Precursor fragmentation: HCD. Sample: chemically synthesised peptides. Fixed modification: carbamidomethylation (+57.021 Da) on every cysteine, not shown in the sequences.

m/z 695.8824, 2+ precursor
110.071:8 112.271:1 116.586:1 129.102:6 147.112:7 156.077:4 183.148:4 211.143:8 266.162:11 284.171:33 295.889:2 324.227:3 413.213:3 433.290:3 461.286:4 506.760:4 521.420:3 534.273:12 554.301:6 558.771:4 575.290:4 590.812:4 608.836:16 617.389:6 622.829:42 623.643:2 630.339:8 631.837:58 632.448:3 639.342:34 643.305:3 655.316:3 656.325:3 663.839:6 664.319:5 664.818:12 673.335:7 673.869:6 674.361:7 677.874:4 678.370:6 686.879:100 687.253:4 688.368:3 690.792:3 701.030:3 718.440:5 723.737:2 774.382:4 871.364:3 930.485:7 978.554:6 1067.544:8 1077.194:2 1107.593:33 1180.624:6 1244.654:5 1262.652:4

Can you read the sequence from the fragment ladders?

The precursor's neutral mass is 1389.750 Da, given m/z 695.8824 and charge 2+.

y-ion ladder, read starting at the C-terminus, from H2O plus a proton (19.018):
y1 147.112: +128.094 = K
y2 284.171: +137.059 = H
y3 413.213: +129.042 = E
y5 673.335: +260.122 = perhaps L/I + M(+15.99), or P + Y (order unknown)
y6 774.382: +101.047 = T
y7 930.485: +156.103 = R
y8 1067.544: +137.059 = H
y9 1180.624: +113.080 = L/I
The gap from the last y ion to the whole peptide (MH+) is 210.13, which corresponds to perhaps L/I + P (order unknown)

For the b series, read from the N-terminus and start from a proton (1.007):
b2 211.143: +210.136 = perhaps L/I + P (order unknown)
b3 324.227: +113.084 = L/I
b4 461.286: +137.059 = H
b5 617.389: +156.103 = R
b6 718.440: +101.051 = T
b8 978.554: +260.114 = perhaps L/I + M(+15.99), or P + Y (order unknown)
b9 1107.593: +129.039 = E
b10 1244.654: +137.061 = H
From: last b ion; to: whole peptide (MH+ - H2O); difference: 128.09 = K

What the steps support is [gap 210.136]LHRT[gap 260.114]EHK; they leave the rest open. Read L as L or I.

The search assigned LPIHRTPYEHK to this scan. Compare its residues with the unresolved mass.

The gap of 210.136 is LP, calculated 210.137.
The gap of 260.114 is PY, calculated 260.116.
The peptide's calculated mass is 1389.752 Da.

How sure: 99%
Peak annotations:
imm H: 110.071
y1-H2O: 129.102
y1: 147.112
a2: 183.148
b2: 211.143
y2-H2O: 266.162
y2: 284.171
b3: 324.227
y3: 413.213
a4: 433.290
b4: 461.286
y8++: 534.273
b9++: 554.301
y9++: 590.812
b5: 617.389
b10++: 622.829
y10-H2O++: 630.339
y10++: 639.342
y5-H2O: 655.316
y5: 673.335
parent-H2O++: 686.879
b6: 718.440
y6: 774.382
y7: 930.485
b8: 978.554
y8: 1067.544
b9: 1107.593
y9: 1180.624
b10: 1244.654